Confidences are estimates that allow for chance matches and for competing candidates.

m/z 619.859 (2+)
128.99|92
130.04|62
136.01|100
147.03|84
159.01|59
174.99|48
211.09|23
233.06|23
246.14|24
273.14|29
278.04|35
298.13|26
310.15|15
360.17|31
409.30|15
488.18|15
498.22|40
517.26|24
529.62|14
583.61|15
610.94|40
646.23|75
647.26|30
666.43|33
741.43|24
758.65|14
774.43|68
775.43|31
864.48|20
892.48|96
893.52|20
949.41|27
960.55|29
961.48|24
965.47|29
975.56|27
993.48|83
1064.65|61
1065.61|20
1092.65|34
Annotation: {"y1": 147.03, "y2": 246.14, "y7": 741.43, "b4": 498.22, "b5++": 298.13, "b6": 666.43, "b8": 892.48, "b9": 993.48, "b10": 1092.65, "y1-H2O": 128.99, "b2-H2O": 211.09, "b9-H2O": 975.56, "a8": 864.48, "a9": 965.47, "precursor-H2O++": 610.94, "b8 13C": 893.52}
Best candidate: [Acetyl]-VSIRPAPETVK
Conf.: probable
Formula: C55H95N15O17; Theoretical neutral mass: 1237.7030 Da; Explained intensity: 45%; Cleavages seen: 6 of 10; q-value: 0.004; Protein match: Complement C3 (C3, Q2UVX4); Protein positions: 1364-1374; Order not fixed by the main ion series: V1-R4, P7-E8

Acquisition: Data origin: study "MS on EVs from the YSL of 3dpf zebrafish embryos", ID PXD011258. Sample origin: Danio rerio. The digesting enzyme was trypsin. MS instrument: LTQ Orbitrap | fragmentation: HCD. MS2 resolution: low (0.5 m/z tolerance).